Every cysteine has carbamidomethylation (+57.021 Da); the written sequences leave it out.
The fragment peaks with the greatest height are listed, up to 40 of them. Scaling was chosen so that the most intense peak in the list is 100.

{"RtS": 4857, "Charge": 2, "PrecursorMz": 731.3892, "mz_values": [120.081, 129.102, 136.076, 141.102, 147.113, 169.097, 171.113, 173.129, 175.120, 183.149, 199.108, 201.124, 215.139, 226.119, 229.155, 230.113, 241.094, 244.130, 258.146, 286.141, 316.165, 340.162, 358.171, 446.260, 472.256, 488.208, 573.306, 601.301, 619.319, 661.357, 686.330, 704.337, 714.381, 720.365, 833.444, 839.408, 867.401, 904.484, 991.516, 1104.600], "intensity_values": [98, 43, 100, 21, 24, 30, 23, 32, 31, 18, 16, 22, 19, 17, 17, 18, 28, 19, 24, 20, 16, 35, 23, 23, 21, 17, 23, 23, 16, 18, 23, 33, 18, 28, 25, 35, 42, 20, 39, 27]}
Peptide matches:
- (carb)-QSVLSAITSTQQR - probable
Theoretical neutral mass: 1460.7583 Da
Mass error: +3.8 ppm
Bonds covered: 7 of 12
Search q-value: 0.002
Observed mass: 1460.764 Da
Residues the ladder does not order: Q1-V3, S9-Q12
Matched peaks:
175.120,y1+ +R
619.319,y5+
720.365,y6+ +T
833.444,y7+ +I
904.484,y8+ +A
991.516,y9+ +S
1104.600,y10+ +L
358.171,b3+ +(carb)-QSV
601.301,y5-H2O+
241.094,b2-H2O+
340.162,b3-H2O+

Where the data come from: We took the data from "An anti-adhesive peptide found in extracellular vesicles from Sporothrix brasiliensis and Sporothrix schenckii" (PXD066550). The material is from Sporothrix sp. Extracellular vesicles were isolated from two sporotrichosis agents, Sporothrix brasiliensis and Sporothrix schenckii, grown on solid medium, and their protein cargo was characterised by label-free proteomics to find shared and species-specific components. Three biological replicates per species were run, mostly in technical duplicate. Cleavage enzyme: trypsin. Peptides were fragmented with HCD and the spectra were recorded on Orbitrap Exploris 480.